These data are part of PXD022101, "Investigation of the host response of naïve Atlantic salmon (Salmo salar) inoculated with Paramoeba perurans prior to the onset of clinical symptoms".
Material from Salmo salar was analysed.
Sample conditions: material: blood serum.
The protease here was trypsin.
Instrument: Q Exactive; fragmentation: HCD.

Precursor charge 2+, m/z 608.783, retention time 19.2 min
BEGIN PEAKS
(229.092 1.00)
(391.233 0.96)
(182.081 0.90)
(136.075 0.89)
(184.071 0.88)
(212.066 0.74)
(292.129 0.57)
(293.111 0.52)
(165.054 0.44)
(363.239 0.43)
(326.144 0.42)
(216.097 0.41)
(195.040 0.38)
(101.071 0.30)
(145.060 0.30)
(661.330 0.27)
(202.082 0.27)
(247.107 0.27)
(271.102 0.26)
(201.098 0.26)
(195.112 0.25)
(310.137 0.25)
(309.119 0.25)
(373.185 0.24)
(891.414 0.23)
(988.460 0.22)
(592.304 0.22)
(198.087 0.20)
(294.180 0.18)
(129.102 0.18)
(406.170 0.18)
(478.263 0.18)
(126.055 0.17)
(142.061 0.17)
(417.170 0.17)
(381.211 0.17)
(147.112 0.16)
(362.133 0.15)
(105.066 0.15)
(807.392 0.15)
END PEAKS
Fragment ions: {"imm. Q": 101.071, "imm. Y": 136.075, "int SG": 145.060, "y1": 182.081, "int SGG-18": 184.071, "int PP": 195.112, "int SQ-18": 198.087, "a2": 201.098, "int SGG": 202.082, "b2-17": 212.066, "int SQ": 216.097, "b2": 229.092, "y2-18": 292.129, "y2-17": 293.111, "int PPV": 294.180, "b3-17": 309.119, "y2": 310.137, "b3": 326.144, "int PPVS": 381.211, "int PPPV": 391.233, "b4-17": 406.170, "int PPPVS": 478.263, "y9": 891.414, "y10": 988.460}
Peptide matches:
* NNPPPVSGGSQY: 85%
PTMs: none
Elemental formula: C52H77N15O19
Bonds covered: 4 of 11
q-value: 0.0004
Protein's organism: Salmo salar